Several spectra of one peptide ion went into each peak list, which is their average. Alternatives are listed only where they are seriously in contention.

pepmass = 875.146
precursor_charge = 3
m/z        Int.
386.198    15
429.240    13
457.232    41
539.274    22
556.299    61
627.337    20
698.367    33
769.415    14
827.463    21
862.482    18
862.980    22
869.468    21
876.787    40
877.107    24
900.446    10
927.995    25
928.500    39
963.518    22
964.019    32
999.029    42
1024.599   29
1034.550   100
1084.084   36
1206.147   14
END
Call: LTGNAVAAAMAGDTNLKPVVQVVDLR
Confidence in the match: very likely, 90%
Also possible: none in contention
Chemical formula: C113H195N33O36S
Theoretical neutral mass: 2622.4163 Da
Matched intensity: 86%
Bond coverage: 8 of 25
Assignments: b4 386.198, a5 429.240, b5 457.232, b6-NH3 539.274, b6 556.299, b7 627.337, b8 698.367, b9 769.415, y16++ 862.482, y16++ isotope 862.980, precursor-NH3+++ 869.468, b10 900.446, y17++ 927.995, y17++ isotope 928.500, y18++ 963.518, y18++ isotope 964.019, y19++ 999.029, y9 1024.599, y20++ 1034.550, y21++ 1084.084

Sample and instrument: Sampled organism(s): Zea mays. Precursor fragmentation: CID.